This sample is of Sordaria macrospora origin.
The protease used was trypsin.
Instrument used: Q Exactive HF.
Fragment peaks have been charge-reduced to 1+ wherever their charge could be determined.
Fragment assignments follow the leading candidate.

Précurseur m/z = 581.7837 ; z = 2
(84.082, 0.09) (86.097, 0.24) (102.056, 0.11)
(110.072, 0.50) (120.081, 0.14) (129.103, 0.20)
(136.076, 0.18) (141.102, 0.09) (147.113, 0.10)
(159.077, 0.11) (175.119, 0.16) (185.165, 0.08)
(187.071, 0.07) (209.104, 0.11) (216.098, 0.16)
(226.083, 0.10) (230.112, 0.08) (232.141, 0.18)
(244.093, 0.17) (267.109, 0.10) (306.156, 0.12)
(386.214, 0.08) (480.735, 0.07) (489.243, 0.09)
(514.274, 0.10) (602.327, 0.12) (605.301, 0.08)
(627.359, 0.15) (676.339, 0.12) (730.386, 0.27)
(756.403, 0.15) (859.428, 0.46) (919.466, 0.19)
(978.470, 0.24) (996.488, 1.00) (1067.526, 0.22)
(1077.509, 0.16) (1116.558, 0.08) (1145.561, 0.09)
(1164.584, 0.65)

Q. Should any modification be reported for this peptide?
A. None to report.

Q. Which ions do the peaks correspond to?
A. y2 +PN at 230.112; y3 +R at 386.214; y4 +Q at 514.274; y5 +L at 627.359; y6 +E at 756.403; y7 +Y at 919.466; b2 +NE at 244.093; b2-H2O at 226.083; a2 at 216.098; imm. L/I at 86.097; imm. E at 102.056; imm. Y at 136.076

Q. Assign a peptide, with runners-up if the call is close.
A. NEYELQRPN
Confidence in the match: probable